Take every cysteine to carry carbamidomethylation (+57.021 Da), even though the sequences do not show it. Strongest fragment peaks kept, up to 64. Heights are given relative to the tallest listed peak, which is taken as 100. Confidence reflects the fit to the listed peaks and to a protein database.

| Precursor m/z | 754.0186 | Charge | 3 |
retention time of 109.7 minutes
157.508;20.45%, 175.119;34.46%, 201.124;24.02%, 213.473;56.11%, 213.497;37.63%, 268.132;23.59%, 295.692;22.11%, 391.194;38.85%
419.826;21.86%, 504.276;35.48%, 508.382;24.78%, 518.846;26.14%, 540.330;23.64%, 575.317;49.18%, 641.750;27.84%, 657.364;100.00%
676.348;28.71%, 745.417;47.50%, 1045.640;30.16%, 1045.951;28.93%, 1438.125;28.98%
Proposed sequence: TQQYDDLIDEFM[Oxidation]K[Acetyl]AITDR
Est. probability: 90%
PTMs: oxidation on M12 and acetylation on K13 | Precursor error: -1.1 ppm | Backbone bonds with an ion: 5 of 17 | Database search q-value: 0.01 | Source protein: NAD-dependent malic enzyme, mitochondrial (ME2, P23368) | Protein's organism: Homo sapiens
Peak identities:
ion	m/z
y1	175.119
y3	391.194
y4	504.276
y5	575.317
y6	745.417

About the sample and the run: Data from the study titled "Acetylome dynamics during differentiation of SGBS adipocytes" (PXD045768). Organism: Homo sapiens. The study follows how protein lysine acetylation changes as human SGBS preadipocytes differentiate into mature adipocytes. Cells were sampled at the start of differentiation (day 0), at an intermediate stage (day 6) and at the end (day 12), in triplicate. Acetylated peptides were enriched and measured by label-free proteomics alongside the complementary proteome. Recorded for this sample: strain: SGBS; material: differentiating adipocytes (cells); treatment: adipogenic differentiation; extract: acetyl-lysine immunoaffinity enriched peptides. Digestion enzyme: trypsin. The instrument in this experiment was Q Exactive HF.